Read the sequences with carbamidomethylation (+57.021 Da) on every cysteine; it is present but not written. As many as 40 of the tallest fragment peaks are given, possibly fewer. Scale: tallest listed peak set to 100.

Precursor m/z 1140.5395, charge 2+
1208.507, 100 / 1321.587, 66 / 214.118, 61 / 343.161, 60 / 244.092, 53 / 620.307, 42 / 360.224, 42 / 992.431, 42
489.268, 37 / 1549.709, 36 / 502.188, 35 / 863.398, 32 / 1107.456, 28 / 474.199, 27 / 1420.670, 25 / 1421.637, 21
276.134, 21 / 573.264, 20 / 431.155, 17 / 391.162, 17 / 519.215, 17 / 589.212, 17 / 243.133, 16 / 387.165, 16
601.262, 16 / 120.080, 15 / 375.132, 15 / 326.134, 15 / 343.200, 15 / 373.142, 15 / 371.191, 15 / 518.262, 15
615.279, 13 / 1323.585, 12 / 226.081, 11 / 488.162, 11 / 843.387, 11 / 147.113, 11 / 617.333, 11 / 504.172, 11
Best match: VNEFGALEVITDENEMENVK (prob. 99%)
Matched intensity: 80%; Bond coverage: 13 of 19; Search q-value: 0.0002; Precursor neutral mass: 2279.064 Da
Assignments:
ion	m/z
F immonium	120.080
y(1)	147.113
b(2)	214.118
NE-H2O internal	226.081
LE internal	243.133
NE internal	244.092
FGA internal	276.134
b(3)-NH3	326.134
b(3)	343.161
y(3)-NH3	343.200
y(3)	360.224
GALE internal	371.191
NEM internal	375.132
NEF internal	391.162
MENV internal	474.199
DENE internal	488.162
y(4)	489.268
ENEM internal	504.172
b(6)-NH3	601.262
y(5)	620.307
b(8)-NH3	843.387
y(7)	863.398
y(8)	992.431
y(9)	1107.456
y(10)	1208.507
y(11)	1321.587
y(12)	1420.670
y(13)	1549.709

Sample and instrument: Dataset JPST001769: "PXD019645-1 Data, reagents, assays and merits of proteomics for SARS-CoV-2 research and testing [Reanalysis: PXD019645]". Protease: trypsin. The mass spectrometer used for acquisition was Orbitrap Fusion Lumos.